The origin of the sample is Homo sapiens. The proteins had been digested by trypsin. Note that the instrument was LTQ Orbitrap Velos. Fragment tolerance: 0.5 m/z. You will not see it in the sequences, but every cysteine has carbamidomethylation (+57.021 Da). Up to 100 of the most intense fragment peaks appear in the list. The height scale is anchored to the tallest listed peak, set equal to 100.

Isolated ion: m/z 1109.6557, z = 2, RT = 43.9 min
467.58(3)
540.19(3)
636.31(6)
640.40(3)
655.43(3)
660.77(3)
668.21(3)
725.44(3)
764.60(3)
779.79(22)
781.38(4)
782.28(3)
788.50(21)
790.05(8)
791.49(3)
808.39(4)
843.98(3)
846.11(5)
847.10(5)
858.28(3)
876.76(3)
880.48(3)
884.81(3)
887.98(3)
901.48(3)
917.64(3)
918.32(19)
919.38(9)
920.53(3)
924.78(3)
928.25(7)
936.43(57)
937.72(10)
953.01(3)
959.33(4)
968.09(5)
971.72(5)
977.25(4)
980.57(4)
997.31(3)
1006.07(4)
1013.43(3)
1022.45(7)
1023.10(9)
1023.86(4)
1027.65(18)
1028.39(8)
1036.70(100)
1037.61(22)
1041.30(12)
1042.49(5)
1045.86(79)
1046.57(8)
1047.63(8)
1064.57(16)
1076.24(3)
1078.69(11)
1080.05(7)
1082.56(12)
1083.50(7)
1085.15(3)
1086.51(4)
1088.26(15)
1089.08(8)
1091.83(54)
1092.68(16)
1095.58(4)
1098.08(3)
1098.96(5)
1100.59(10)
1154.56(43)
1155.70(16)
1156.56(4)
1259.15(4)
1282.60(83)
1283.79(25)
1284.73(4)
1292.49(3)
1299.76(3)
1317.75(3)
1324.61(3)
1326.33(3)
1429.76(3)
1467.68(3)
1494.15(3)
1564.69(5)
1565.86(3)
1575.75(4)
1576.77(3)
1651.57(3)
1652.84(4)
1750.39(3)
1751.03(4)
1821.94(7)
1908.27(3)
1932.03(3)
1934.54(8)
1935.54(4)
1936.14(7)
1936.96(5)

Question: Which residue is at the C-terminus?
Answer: Lysine [K].

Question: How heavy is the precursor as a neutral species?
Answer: That works out to 2217.297 Da: (m/z − 1.00728) × 2.

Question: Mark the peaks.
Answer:
725.44 y7
936.43 y9 +PN
1064.57 y10 +K
1575.75 y14
788.50 y14²⁺
953.01 y17²⁺ +TID
1041.30 b9
1154.56 b10 +L
1282.60 b11 +K
1751.03 b16
1821.94 b17 +A
1036.70 b19²⁺ +LH
636.31 y6-H2O
918.32 y9-H2O
1046.57 y10-H2O
781.38 b7-H2O
1027.65 b19-H2O²⁺
1013.43 a9
1100.59 precursor-H2O²⁺
1042.49 b9 iso1
1155.70 b10 iso1
1283.79 b11 iso1
1576.77 y14 iso1

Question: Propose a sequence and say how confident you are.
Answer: {"ILSTIDRELLKPNASVALHK": "very high, 99%"}

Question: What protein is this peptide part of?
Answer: 26S proteasome regulatory subunit 6B (PSMC4, P43686), residues 115 to 134.

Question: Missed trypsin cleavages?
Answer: 1 skipped, after R7.

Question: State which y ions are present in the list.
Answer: y7, y9, y10, y14 and y17.